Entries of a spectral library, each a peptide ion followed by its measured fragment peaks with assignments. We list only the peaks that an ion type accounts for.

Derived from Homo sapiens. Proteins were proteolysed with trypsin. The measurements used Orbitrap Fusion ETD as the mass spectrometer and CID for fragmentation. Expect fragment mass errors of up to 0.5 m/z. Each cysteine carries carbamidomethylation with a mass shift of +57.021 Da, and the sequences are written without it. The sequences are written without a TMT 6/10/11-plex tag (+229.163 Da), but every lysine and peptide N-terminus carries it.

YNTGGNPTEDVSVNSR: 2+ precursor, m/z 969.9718
m/z=507.3; y=11; label=b2
m/z=608.3; y=16; label=b3
m/z=661.3; y=63; label=y6
m/z=662.4; y=12; label=y6 iso1
m/z=776.4; y=10; label=y7
m/z=818.3; y=11; label=b6-H2O
m/z=836.4; y=44; label=b6
m/z=837.3; y=19; label=b6 iso1
m/z=1006.4; y=21; label=y9
m/z=1103.5; y=17; label=y10
m/z=1163.5; y=12; label=b9
m/z=1164.6; y=8; label=b9 iso1
m/z=1260.6; y=14; label=b10-H2O
m/z=1278.7; y=100; label=b10
m/z=1279.6; y=80; label=b10 iso1
m/z=1331.5; y=39; label=y13
m/z=1432.6; y=19; label=y14
m/z=1433.8; y=10; label=y14 iso1
m/z=1563.7; y=42; label=b13
Match confidence: confident, 99%

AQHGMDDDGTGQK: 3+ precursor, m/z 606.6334
m/z=283.9; y=13; label=b3^2
m/z=312.6; y=24; label=b4^2
m/z=376.3; y=45; label=y1
m/z=429.3; y=12; label=b2
m/z=435.3; y=22; label=b6^2
m/z=483.9; y=15; label=b7-H2O^2
m/z=486.3; y=10; label=y2-H2O
m/z=504.3; y=19; label=y2
m/z=541.5; y=12; label=b8-H2O^2
m/z=550.4; y=100; label=b8^2
m/z=561.4; y=98; label=y3
m/z=562.3; y=26; label=y3 iso1
m/z=566.2; y=18; label=b3
m/z=578.8; y=68; label=b9^2
m/z=620.4; y=80; label=b10-H2O^2
m/z=629.4; y=36; label=b10^2
m/z=649.0; y=26; label=b11-H2O^2
m/z=657.9; y=13; label=b11^2
m/z=662.6; y=21; label=y4
m/z=695.5; y=9; label=y11^2
m/z=719.4; y=39; label=y5
m/z=720.4; y=10; label=y5 iso1
m/z=721.7; y=39; label=b12^2
m/z=754.5; y=9; label=b5
m/z=869.4; y=8; label=b6
m/z=949.6; y=10; label=y7
m/z=1064.6; y=11; label=y8
m/z=1257.4; y=8; label=b10
Match confidence: confident, 99%